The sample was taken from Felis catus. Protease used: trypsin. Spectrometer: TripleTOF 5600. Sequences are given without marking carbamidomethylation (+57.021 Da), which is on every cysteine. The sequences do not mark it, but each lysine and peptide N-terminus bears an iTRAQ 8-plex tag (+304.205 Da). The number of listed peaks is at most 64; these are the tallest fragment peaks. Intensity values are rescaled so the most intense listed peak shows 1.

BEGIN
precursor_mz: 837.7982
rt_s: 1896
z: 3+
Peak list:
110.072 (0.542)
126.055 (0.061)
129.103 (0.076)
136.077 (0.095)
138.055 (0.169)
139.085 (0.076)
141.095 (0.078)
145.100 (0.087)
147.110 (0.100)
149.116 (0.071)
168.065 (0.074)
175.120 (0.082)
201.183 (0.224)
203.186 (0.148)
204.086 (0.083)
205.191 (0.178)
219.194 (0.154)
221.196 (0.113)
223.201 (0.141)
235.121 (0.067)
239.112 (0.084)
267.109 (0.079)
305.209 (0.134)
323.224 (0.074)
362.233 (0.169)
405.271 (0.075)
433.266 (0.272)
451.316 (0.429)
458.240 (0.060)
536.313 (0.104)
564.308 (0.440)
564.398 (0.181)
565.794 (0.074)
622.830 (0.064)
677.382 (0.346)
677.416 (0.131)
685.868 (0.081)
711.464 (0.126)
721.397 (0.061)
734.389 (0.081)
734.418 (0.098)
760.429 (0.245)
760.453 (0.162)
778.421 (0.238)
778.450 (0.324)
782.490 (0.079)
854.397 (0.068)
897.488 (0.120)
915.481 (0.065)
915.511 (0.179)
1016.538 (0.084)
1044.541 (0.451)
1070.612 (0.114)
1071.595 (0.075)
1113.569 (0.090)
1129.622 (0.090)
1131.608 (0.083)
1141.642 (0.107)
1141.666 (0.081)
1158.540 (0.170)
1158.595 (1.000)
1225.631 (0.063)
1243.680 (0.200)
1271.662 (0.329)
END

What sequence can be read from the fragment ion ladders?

Neutral mass 2510.373 Da (precursor m/z 837.7982, 3+).

Reading the y ions from the C-terminus, with water plus a proton (19.018) as the start:
y1 451.316: +432.298 = K(+304.21)
y2 564.398: +113.082 = L/I
y3 711.464: +147.066 = F
y 1070.612: +359.148 = a gap, left open
y 1141.642: +71.030 = A
From the last y ion up to MH+: 1369.74 = a gap, left open

The b series is read from the N-terminus and starts from a proton (1.007):
b1 362.233: +361.226 = G with the terminal +304.21
b2 433.266: +71.033 = A
b3 564.308: +131.042 = M
b5 778.450: +214.142 = a gap that could be L/I + T
b6 915.511: +137.061 = H
b7 1044.541: +129.030 = E
b8 1158.595: +114.054 = N
b9 1271.662: +113.067 = L/I

Between the cleavages of b 1271.662 and y 1141.642, by the precursor mass: 99.08 = V

These singly charged ions give only part of the sequence: GAM(214.142 Da)HENLVA(359.148 Da)FLK. Read L as L or I.

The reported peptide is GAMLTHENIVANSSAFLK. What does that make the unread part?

214.142 = LT (calculated 214.132)
359.148 = NSSA (calculated 359.144)
Peptide mass: 2510.378 Da (calculated).

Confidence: 99%
Matched peaks: 110.072 -> immonium H, 239.112 -> int. TH, 267.109 -> int. HE, 305.209 -> whole tag, 362.233 -> b1, 405.271 -> a2, 433.266 -> b2, 451.316 -> y1, 536.313 -> a3, 564.308 -> b3, 564.398 -> y2, 677.416 -> y10^2, 685.868 -> b10^2, 711.464 -> y3, 721.397 -> b11^2, 734.418 -> y11^2, 760.429 -> b5-18, 778.421 -> b12^2, 778.450 -> b5, 897.488 -> b6-18, 915.511 -> b6, 1044.541 -> b7, 1070.612 -> y7, 1141.642 -> y8, 1158.595 -> b8, 1243.680 -> a9, 1271.662 -> b9